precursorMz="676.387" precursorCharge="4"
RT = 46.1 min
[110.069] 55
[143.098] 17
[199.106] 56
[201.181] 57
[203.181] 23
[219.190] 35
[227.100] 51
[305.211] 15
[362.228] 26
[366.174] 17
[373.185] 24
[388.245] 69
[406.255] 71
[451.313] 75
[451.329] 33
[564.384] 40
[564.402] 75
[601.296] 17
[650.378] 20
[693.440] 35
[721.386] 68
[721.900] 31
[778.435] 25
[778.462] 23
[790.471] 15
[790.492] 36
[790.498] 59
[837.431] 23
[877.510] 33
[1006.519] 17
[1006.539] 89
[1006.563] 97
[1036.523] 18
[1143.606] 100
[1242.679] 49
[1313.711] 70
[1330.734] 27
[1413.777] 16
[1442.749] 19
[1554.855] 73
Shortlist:
- [iTRAQ8plex]-TPFQVEHVAQLLTGSPELK[iTRAQ8plex] - confident
Modifications: an iTRAQ 8-plex tag on the N-terminus and an iTRAQ 8-plex tag on K19 | Molecular formula: C109[13C]14H200N30[15N]2O35 | Explained intensity: 63% | Bonds covered: 14 of 18 | Neutral mass: 2701.519 Da
Fragment assignments: 110.069 (imm. H); 199.106 (int PE-CO); 227.100 (int PE); 305.211 (tag ion); 366.174 (int VEH); 373.185 (int PFQ); 406.255 (b1); 451.313 (y1); 564.402 (y2); 601.296 (int PFQVE); 650.378 (b3); 693.440 (y3); 721.386 (b10 2+); 778.435 (b4); 790.498 (y4); 877.510 (b5); 1006.539 (b6); 1143.606 (b7); 1242.679 (b8); 1313.711 (b9); 1554.855 (b11)

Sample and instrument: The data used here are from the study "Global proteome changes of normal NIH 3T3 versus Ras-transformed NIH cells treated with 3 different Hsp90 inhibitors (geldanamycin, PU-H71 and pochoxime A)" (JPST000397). Species: Mus musculus. The proteins were cleaved with trypsin. Spectrometer: TripleTOF 5600.